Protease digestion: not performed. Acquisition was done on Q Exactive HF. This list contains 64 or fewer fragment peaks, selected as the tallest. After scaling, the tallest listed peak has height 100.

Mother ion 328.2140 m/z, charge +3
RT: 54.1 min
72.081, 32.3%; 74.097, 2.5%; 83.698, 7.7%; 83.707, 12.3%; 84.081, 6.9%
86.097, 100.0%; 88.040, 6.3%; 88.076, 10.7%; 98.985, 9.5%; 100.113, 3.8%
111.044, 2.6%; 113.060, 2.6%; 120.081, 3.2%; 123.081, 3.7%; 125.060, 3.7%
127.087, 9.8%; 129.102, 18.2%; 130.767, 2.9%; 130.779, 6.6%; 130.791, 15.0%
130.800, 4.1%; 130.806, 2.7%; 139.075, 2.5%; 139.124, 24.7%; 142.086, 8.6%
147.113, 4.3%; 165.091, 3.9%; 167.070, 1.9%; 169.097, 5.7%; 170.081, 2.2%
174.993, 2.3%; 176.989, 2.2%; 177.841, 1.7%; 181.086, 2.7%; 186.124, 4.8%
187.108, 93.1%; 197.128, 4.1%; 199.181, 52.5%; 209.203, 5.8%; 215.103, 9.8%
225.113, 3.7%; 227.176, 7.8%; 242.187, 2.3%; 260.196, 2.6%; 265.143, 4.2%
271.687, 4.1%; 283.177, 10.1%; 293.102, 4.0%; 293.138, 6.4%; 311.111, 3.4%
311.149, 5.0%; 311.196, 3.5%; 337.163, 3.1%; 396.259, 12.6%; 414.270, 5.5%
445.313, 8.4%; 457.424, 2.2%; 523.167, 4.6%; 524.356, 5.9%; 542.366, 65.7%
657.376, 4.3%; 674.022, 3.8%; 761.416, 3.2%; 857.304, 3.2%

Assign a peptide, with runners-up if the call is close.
{"DVLIPGKLK": "very high, 98%"}

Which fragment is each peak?
Imm-V (72.081), Imm-K-NH3 (84.081), Imm-L/I (86.097), a1 (88.040), y1-H2O (129.102), y1 (147.113), int GK (186.124), a2 (187.108), int LI-CO (199.181), b2 (215.103), int LI (227.176), y2-H2O (242.187), y2 (260.196), y5++ (271.687), int PGK (283.177), int IPGK (396.259), y4 (445.313), y5 (542.366)

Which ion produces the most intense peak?
m/z 86.097 is Imm-L/I: the immonium ion of leucine or isoleucine.

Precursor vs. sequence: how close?
Theoretical m/z = 328.2147, thus error = -2.1 ppm.

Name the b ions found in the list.
b2.